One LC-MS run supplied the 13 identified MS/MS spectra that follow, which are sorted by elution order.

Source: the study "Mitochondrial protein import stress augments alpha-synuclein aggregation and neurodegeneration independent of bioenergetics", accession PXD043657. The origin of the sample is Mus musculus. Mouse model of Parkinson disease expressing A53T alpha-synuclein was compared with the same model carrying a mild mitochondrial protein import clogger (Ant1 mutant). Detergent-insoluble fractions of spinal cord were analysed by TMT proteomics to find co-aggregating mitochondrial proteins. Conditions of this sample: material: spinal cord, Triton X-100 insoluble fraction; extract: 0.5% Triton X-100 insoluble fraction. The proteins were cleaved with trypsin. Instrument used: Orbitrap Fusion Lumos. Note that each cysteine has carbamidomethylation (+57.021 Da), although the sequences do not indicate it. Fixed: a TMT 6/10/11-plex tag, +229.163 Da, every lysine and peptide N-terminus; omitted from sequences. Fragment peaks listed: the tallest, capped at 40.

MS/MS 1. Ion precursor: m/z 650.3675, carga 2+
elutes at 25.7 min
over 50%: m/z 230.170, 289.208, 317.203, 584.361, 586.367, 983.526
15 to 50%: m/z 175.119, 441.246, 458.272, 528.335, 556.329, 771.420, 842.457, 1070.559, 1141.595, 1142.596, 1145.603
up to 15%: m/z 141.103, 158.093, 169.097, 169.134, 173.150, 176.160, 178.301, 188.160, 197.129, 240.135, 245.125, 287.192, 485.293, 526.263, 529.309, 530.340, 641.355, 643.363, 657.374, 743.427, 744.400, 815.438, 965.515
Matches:
#1 SPAASQAPVSR (99%)
Monoisotopic mass: 1298.7146 Da; Explained intensity: 62%
Interpreted peaks: 141.103 (internal PA-CO), 158.093 (y1-NH3), 169.097 (internal PA), 169.134 (internal PV-CO), 175.119 (y1), 197.129 (internal PV), 230.170 (tag ion), 240.135 (internal PAA), 245.125 (y2-NH3), 289.208 (a1), 317.203 (b1), 441.246 (y4-NH3), 458.272 (y4), 485.293 (b3), 526.263 (internal PAASQA), 528.335 (a4), 529.309 (y5), 556.329 (b4), 641.355 (precursor-H2O^2+), 643.363 (b5), 657.374 (y6), 743.427 (a6), 744.400 (y7), 771.420 (b6), 815.438 (y8), 842.457 (b7), 965.515 (y10-H2O), 983.526 (y10)

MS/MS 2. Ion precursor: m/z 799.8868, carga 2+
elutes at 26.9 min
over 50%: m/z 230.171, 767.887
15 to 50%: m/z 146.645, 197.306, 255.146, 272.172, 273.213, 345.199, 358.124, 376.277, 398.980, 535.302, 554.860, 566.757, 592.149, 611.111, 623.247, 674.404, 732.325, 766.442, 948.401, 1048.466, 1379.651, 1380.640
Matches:
#1 DEEEESQM[Oxidation]K (90%)
Monoisotopic mass: 1597.7547 Da; Explained intensity: 45%
Interpreted peaks: 230.171 (tag ion), 345.199 (b1), 376.277 (y1), 674.404 (y4-CH4SO), 732.325 (b4), 767.887 (precursor-CH4SO^2+), 948.401 (b6)

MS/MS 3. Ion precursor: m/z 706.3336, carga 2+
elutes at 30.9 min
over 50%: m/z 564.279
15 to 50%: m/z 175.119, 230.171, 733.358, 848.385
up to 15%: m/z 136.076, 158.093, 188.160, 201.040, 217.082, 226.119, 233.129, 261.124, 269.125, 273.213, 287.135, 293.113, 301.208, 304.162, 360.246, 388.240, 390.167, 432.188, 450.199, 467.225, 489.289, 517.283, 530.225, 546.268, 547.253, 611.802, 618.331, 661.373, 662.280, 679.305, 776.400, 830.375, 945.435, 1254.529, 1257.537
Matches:
#1 ASETDDPYER (99%)
Monoisotopic mass: 1410.6466 Da; Explained intensity: 92%
Interpreted peaks: 136.076 (imm. Y), 158.093 (y1-NH3), 175.119 (y1), 217.082 (internal SE), 230.171 (tag ion), 233.129 (internal PY-CO), 261.124 (internal PY), 273.213 (a1), 287.135 (y2-NH3), 293.113 (internal YE), 301.208 (b1), 304.162 (y2), 360.246 (a2), 388.240 (b2), 390.167 (internal PYE), 450.199 (y3-NH3), 467.225 (y3), 489.289 (a3), 517.283 (b3), 546.268 (y4-H2O), 547.253 (y4-NH3), 564.279 (y4), 618.331 (b4), 662.280 (y5-NH3), 679.305 (y5), 733.358 (b5), 830.375 (b6-H2O), 848.385 (b6), 945.435 (b7)

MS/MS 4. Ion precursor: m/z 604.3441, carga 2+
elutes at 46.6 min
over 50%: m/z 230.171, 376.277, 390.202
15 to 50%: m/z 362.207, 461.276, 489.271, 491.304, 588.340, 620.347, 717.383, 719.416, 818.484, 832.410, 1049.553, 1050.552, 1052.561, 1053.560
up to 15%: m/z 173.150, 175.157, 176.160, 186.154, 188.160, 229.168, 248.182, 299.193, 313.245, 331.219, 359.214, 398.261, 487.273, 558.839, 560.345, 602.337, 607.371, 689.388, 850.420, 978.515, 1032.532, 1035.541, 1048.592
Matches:
#1 MAGVEDK (95%)
Monoisotopic mass: 1206.6684 Da; Explained intensity: 56%
Interpreted peaks: 230.171 (tag ion), 376.277 (y1), 461.276 (a3), 489.271 (b3), 491.304 (y2), 560.345 (a4), 588.340 (b4), 602.337 (y3-H2O), 620.347 (y3), 689.388 (a5), 717.383 (b5), 719.416 (y4), 832.410 (b6)

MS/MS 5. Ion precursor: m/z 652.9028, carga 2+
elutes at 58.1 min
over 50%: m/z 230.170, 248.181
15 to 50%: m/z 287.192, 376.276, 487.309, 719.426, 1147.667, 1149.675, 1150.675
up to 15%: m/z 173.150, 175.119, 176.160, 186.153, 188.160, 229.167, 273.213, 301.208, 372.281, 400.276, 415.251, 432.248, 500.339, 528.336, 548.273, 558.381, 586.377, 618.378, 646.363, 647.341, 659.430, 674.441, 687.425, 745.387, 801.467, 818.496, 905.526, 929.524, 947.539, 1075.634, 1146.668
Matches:
#1 GLSSGAINK (95%)
Monoisotopic mass: 1303.7865 Da; Explained intensity: 46%
Interpreted peaks: 230.170 (tag ion), 287.192 (b1), 372.281 (a2), 376.276 (y1), 400.276 (b2), 487.309 (b3), 586.377 (y3-NH3), 674.441 (y4), 801.467 (y6-NH3), 818.496 (y6), 905.526 (y7), 929.524 (b8)

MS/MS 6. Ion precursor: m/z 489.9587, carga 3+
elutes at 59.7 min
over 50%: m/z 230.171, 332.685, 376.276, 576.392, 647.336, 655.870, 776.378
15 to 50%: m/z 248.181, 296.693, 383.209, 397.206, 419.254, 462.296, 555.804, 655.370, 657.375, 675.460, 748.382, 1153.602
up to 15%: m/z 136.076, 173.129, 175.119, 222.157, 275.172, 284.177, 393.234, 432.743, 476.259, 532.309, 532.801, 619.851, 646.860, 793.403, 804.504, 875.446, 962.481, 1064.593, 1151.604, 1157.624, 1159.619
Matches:
#1 YRDEVSLK (99%)
Monoisotopic mass: 1466.8499 Da; Explained intensity: 56%
Interpreted peaks: 136.076 (imm. Y), 230.171 (tag ion), 275.172 (b2^2+), 332.685 (b3^2+), 376.276 (y1), 393.234 (b1), 397.206 (b4^2+), 532.309 (b2-NH3), 576.392 (y3), 647.336 (b3-NH3), 675.460 (y4), 776.378 (b4-NH3), 793.403 (b4), 804.504 (y5), 875.446 (b5-NH3), 962.481 (b6-NH3)

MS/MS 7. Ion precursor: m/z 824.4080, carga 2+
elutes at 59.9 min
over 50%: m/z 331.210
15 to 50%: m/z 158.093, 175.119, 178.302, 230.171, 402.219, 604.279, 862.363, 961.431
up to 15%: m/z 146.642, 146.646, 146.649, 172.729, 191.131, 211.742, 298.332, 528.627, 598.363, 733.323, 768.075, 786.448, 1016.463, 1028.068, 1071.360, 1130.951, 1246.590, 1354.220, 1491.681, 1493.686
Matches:
#1 GDSDEEVIQDGVR (99%)
Monoisotopic mass: 1646.7950 Da; Explained intensity: 62%
Interpreted peaks: 158.093 (y1-NH3), 175.119 (y1), 230.171 (tag ion), 331.210 (y3), 402.219 (b2), 604.279 (b4), 733.323 (b5), 786.448 (y7), 862.363 (b6), 961.431 (b7), 1246.590 (y11)

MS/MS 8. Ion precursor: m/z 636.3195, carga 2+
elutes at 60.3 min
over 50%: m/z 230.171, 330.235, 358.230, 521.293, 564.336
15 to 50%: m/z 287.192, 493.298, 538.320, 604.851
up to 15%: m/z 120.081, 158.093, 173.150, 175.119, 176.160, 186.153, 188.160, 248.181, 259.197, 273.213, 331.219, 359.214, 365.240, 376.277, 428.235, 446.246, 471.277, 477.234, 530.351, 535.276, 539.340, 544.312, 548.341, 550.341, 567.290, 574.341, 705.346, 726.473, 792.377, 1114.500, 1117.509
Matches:
#1 SCLDSFASR (90%)
Monoisotopic mass: 1270.6179 Da; Explained intensity: 23%
Interpreted peaks: 120.081 (imm. F), 158.093 (y1-NH3), 175.119 (y1), 230.171 (tag ion), 477.234 (b2), 567.290 (y5), 705.346 (b4), 792.377 (b5)

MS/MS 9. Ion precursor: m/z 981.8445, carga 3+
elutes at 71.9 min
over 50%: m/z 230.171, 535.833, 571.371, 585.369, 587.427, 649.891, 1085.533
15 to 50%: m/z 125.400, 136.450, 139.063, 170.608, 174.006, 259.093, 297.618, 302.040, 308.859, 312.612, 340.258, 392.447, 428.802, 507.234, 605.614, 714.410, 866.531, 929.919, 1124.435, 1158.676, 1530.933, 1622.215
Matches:
#1 KPSLEGVEETESNGGQAAQETPAR (90%)
Monoisotopic mass: 2942.4987 Da; Explained intensity: 36%
Interpreted peaks: 230.171 (tag ion), 535.833 (b6^2+), 585.369 (b7^2+), 587.427 (b1), 649.891 (b8^2+), 714.410 (b9^2+), 1085.533 (y11)

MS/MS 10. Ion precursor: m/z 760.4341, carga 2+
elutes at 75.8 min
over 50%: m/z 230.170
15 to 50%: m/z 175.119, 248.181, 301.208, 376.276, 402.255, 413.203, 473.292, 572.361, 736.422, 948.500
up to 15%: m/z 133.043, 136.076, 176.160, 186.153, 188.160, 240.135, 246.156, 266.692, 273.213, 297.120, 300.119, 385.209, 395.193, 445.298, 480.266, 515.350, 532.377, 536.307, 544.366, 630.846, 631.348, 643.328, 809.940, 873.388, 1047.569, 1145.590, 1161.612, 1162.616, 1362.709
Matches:
#1 ATAVPDSLCK (99%)
Monoisotopic mass: 1518.8482 Da; Explained intensity: 65%
Interpreted peaks: 133.043 (imm. C(cam)), 230.170 (tag ion), 273.213 (a1), 300.119 (internal PDS), 301.208 (b1), 376.276 (y1), 402.255 (b2), 413.203 (internal PDSL), 445.298 (a3), 473.292 (b3), 536.307 (y2), 544.366 (a4), 572.361 (b4), 736.422 (y4), 948.500 (y6), 1047.569 (y7)

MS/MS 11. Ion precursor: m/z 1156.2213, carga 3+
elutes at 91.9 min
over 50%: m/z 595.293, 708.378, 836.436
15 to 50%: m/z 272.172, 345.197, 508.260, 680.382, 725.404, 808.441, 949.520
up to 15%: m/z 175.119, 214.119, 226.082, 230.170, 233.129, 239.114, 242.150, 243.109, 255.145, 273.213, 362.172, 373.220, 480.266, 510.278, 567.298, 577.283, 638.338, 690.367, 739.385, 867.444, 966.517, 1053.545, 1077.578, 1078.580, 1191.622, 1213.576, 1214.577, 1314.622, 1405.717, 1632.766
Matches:
#1 DYSLQIQNVDVTDDGPYTCSVQTQHTPR (99%)
Monoisotopic mass: 3465.6310 Da; Explained intensity: 92%
Interpreted peaks: 175.119 (y1), 214.119 (internal NV), 230.170 (tag ion), 239.114 (internal HT), 242.150 (internal LQ), 243.109 (internal QN), 255.145 (y2-NH3), 272.172 (y2), 345.197 (b1), 362.172 (internal PYT), 373.220 (y3), 480.266 (a2), 508.260 (b2), 510.278 (y4), 567.298 (a3), 577.283 (b3-H2O), 595.293 (b3), 638.338 (y5), 680.382 (a4), 690.367 (b4-H2O), 708.378 (b4), 739.385 (y6), 808.441 (a5), 836.436 (b5), 867.444 (y7), 949.520 (b6), 966.517 (y8), 1053.545 (y9), 1077.578 (b7), 1078.580 (b7 13C), 1191.622 (b8), 1213.576 (y10), 1214.577 (y10 13C), 1314.622 (y11), 1405.717 (b10)

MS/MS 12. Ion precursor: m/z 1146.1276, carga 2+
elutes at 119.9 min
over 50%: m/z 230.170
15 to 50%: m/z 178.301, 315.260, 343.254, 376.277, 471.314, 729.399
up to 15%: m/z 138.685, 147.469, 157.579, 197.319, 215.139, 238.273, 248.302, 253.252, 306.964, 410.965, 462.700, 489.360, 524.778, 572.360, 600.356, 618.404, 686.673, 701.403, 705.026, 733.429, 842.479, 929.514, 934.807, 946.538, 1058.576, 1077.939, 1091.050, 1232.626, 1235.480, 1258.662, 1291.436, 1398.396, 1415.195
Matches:
#1 LQEELSQAESTIDELK (99%)
Monoisotopic mass: 2290.2310 Da; Explained intensity: 54%
Interpreted peaks: 230.170 (tag ion), 315.260 (a1), 343.254 (b1), 376.277 (y1), 471.314 (b2), 489.360 (y2), 572.360 (a3), 600.356 (b3), 618.404 (y3), 701.403 (a4), 729.399 (b4), 733.429 (y4), 842.479 (b5), 929.514 (b6)

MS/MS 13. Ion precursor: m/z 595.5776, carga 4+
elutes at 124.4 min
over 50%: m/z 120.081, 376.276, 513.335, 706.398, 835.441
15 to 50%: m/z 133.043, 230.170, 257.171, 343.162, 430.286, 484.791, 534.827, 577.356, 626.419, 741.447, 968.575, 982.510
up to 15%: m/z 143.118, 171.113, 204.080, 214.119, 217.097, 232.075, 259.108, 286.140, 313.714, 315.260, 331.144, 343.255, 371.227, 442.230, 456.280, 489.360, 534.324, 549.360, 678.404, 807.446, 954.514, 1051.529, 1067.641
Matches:
#1 ISFEEFCAVVGGLDIHK (99%)
Monoisotopic mass: 2378.2710 Da; Explained intensity: 95%
Interpreted peaks: 120.081 (imm. F), 133.043 (imm. C(cam)), 143.118 (internal AV-CO), 171.113 (internal AV), 204.080 (internal CA-CO), 214.119 (internal VGG), 230.170 (tag ion), 232.075 (internal CA), 257.171 (y2^2+), 286.140 (internal GLD), 313.714 (y3^2+), 315.260 (a1), 331.144 (internal CAV), 343.162 (internal GGLD), 343.255 (b1), 371.227 (y4^2+), 376.276 (y1), 430.286 (b2), 456.280 (y6^2+), 484.791 (y7^2+), 513.335 (y2), 534.324 (y8^2+), 534.827 (y8^2+ 13C), 549.360 (a3), 577.356 (b3), 626.419 (y3), 678.404 (a4), 706.398 (b4), 741.447 (y4), 807.446 (a5), 835.441 (b5), 954.514 (a6), 968.575 (y7), 982.510 (b6), 1067.641 (y8)